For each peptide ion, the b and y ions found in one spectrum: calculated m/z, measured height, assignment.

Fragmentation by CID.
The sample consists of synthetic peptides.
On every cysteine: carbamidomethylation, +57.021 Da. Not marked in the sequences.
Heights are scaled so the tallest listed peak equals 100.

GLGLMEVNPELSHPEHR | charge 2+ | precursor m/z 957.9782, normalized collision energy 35
[312.178, 13.3%] y2
[341.218, 2.2%] b4
[441.220, 2.2%] y3
[472.259, 4.4%] b5
[502.749, 3.3%] y8²⁺
[538.273, 60.0%] y4
[551.275, 11.1%] y9²⁺
[601.301, 6.7%] b6
[608.297, 5.6%] y10²⁺
[657.831, 13.3%] y11²⁺
[675.332, 33.3%] y5
[689.345, 2.2%] b13²⁺
[700.370, 12.2%] b7
[722.352, 7.8%] y12²⁺
[737.872, 17.8%] b14²⁺
[762.364, 45.6%] y6
[787.873, 13.3%] y13²⁺
[802.393, 7.8%] b15²⁺
[814.413, 35.5%] b8
[844.415, 18.9%] y14²⁺
[870.922, 3.3%] b16²⁺
[872.925, 14.4%] y15²⁺
[875.448, 23.3%] y7
[911.466, 10.0%] b9
[929.467, 13.3%] y16²⁺
[1004.491, 7.8%] y8
[1040.508, 8.9%] b10
[1101.544, 100.0%] y9
[1153.592, 7.8%] b11
[1215.587, 66.7%] y10
[1240.624, 5.6%] b12
[1314.655, 23.3%] y11
[1377.683, 53.3%] b13
[1443.698, 12.2%] y12
[1474.736, 3.3%] b14
[1574.738, 8.9%] y13
[1603.778, 13.3%] b15
[1740.837, 14.4%] b16

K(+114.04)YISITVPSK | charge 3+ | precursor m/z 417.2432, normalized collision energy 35
[136.074, 1.0%] Y immonium
[147.113, 2.0%] y1
[166.102, 1.0%] y3²⁺
[215.637, 8.0%] y4²⁺
[234.145, 19.0%] y2
[260.150, 5.0%] b3²⁺
[266.160, 28.0%] y5²⁺
[303.666, 13.0%] b4²⁺
[322.703, 23.0%] y6²⁺
[331.198, 100.0%] y3
[360.208, 18.0%] b5²⁺
[366.219, 19.0%] y7²⁺
[406.208, 23.0%] b2
[410.732, 13.0%] b6²⁺
[430.266, 27.0%] y4
[460.266, 28.0%] b7²⁺
[504.292, 2.0%] y9²⁺
[519.293, 20.0%] b3
[531.314, 95.0%] y5
[552.308, 2.0%] b9²⁺
[606.325, 28.0%] b4
[644.398, 7.0%] y6
[719.409, 21.0%] b5
[731.430, 11.0%] y7
[820.456, 6.0%] b6

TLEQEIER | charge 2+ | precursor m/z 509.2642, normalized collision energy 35
[175.119, 4.0%] y1
[215.139, 25.0%] b2
[304.162, 15.0%] y2
[344.182, 8.0%] b3
[402.198, 11.0%] y6²⁺
[417.246, 11.0%] y3
[458.740, 6.0%] y7²⁺
[472.240, 4.0%] b4
[546.288, 13.0%] y4
[601.283, 4.0%] b5
[674.347, 31.0%] y5
[714.367, 3.0%] b6
[803.389, 100.0%] y6
[843.409, 4.0%] b7

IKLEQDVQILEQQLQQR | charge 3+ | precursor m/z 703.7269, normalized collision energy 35
[242.186, 2.0%] b2
[242.660, 2.0%] b4²⁺
[303.178, 24.0%] y2
[355.270, 2.0%] b3
[400.722, 6.0%] y6²⁺
[413.737, 7.0%] b7²⁺
[431.236, 70.0%] y3
[465.244, 4.0%] y7²⁺
[477.766, 9.0%] b8²⁺
[484.313, 5.0%] b4
[521.786, 10.0%] y8²⁺
[534.308, 24.0%] b9²⁺
[544.320, 48.0%] y4
[578.328, 5.0%] y9²⁺
[590.850, 25.0%] b10²⁺
[612.372, 8.0%] b5
[642.357, 9.0%] y10²⁺
[655.372, 43.0%] b11²⁺
[672.379, 30.0%] y5
[691.891, 14.0%] y11²⁺
[719.401, 11.0%] b12²⁺
[727.398, 8.0%] b6
[783.430, 83.0%] b13²⁺
[800.437, 31.0%] y6
[826.467, 23.0%] b7
[839.972, 100.0%] b14²⁺
[904.002, 74.0%] b15²⁺
[929.480, 34.0%] y7
[934.497, 4.0%] y15²⁺
[954.525, 16.0%] b8
[968.031, 54.0%] b16²⁺
[1042.564, 10.0%] y8
[1067.609, 22.0%] b9
[1155.648, 2.0%] y9
[1180.694, 12.0%] b10
[1309.736, 6.0%] b11
[1437.795, 4.0%] b12

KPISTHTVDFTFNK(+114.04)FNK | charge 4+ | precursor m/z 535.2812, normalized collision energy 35
[226.155, 4.0%] b2
[261.156, 9.0%] y2
[325.685, 5.0%] y4²⁺
[332.692, 4.0%] b6²⁺
[339.239, 1.0%] b3
[382.706, 13.0%] y5²⁺
[408.224, 31.0%] y3
[409.884, 3.0%] b11³⁺
[426.271, 1.0%] b4
[432.751, 3.0%] b8²⁺
[456.240, 12.0%] y6²⁺
[458.566, 2.0%] y10³⁺
[490.264, 16.0%] b9²⁺
[492.249, 4.0%] y11³⁺
[496.921, 4.0%] b13³⁺
[506.764, 27.0%] y7²⁺
[527.319, 100.0%] b5
[563.798, 13.0%] b10²⁺
[571.618, 23.0%] y13³⁺
[577.634, 20.0%] b14³⁺
[580.298, 7.0%] y8²⁺
[600.629, 3.0%] y14³⁺
[614.322, 46.0%] b11²⁺
[626.656, 7.0%] b15³⁺
[637.812, 7.0%] y9²⁺
[638.323, 5.0%] y15³⁺
[650.362, 16.0%] y4
[664.378, 28.0%] b6
[670.674, 24.0%] y16³⁺
[687.346, 13.0%] y10²⁺
[737.870, 2.0%] y11²⁺
[744.878, 9.0%] b13²⁺
[764.405, 23.0%] y5
[765.425, 10.0%] b7
[856.923, 1.0%] y13²⁺
[865.947, 1.0%] b14²⁺
[900.439, 3.0%] y14²⁺
[911.473, 4.0%] y6

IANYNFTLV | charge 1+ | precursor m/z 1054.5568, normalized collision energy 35
[462.235, 2.0%] b4
[576.278, 9.0%] b5
[593.329, 6.0%] y5
[723.346, 20.0%] b6
[756.393, 3.0%] y6
[824.394, 29.0%] b7
[870.436, 3.0%] y7
[937.478, 100.0%] b8

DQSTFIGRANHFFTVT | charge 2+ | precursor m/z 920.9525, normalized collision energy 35
[432.173, 2.2%] b4
[467.250, 2.2%] y4
[614.318, 23.9%] y5
[631.836, 8.7%] y11²⁺
[687.831, 43.5%] b12²⁺
[692.325, 6.5%] b6
[705.370, 17.4%] y12²⁺
[749.346, 2.2%] b7
[751.377, 6.5%] y6
[755.894, 6.5%] y13²⁺
[761.365, 69.6%] b13²⁺
[799.410, 8.7%] y14²⁺
[811.889, 60.9%] b14²⁺
[861.423, 100.0%] b15²⁺
[863.439, 41.3%] y15²⁺
[865.420, 6.5%] y7
[905.448, 8.7%] b8
[976.485, 4.3%] b9
[1090.528, 15.2%] b10
[1092.558, 4.3%] y9
[1149.580, 13.0%] y10
[1227.587, 30.4%] b11
[1262.664, 4.3%] y11
[1374.655, 10.9%] b12

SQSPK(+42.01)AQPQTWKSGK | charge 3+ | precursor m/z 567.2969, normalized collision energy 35
[216.098, 11.0%] b2
[285.648, 2.0%] b5²⁺
[303.130, 5.0%] b3
[466.253, 3.0%] y8²⁺
[650.854, 1.0%] y11²⁺
[699.380, 61.0%] y12²⁺
[742.896, 100.0%] y13²⁺
[931.500, 1.0%] y8

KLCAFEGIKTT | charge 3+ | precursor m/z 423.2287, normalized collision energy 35
[120.066, 4.0%] y1
[221.113, 3.0%] y2
[231.650, 2.0%] y4²⁺
[237.131, 1.0%] b4²⁺
[242.186, 4.0%] b2
[260.160, 19.0%] y5²⁺
[310.665, 26.0%] b5²⁺
[324.682, 7.0%] y6²⁺
[349.208, 22.0%] y3
[375.186, 92.0%] b6²⁺
[398.216, 5.0%] y7²⁺
[402.217, 18.0%] b3
[403.697, 23.0%] b7²⁺
[433.735, 2.0%] y8²⁺
[460.239, 7.0%] b8²⁺
[462.292, 12.0%] y4
[473.254, 37.0%] b4
[513.750, 3.0%] y9²⁺
[519.314, 100.0%] y5
[524.286, 10.0%] b9²⁺
[570.292, 4.0%] y10²⁺
[574.810, 16.0%] b10²⁺
[620.323, 33.0%] b5
[648.356, 20.0%] y6
[749.365, 11.0%] b6
[806.387, 3.0%] b7

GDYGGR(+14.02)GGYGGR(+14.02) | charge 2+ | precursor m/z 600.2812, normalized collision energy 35
[477.707, 1.0%] b10²⁺
[506.218, 5.0%] b11²⁺
[514.257, 100.0%] y10²⁺
[523.262, 1.0%] y5
[580.284, 5.0%] y6
[1011.428, 2.0%] b11

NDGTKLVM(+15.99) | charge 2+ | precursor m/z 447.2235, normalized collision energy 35
[166.053, 100.0%] y1
[230.077, 31.7%] b2
[265.122, 31.7%] y2
[364.701, 4.9%] b7²⁺
[378.206, 2.4%] y3
[388.146, 9.8%] b4
[390.202, 7.3%] y7²⁺
[506.301, 14.6%] y4
[607.348, 7.3%] y5
[629.325, 9.8%] b6
[664.370, 68.3%] y6
[728.394, 51.2%] b7
[779.397, 4.9%] y7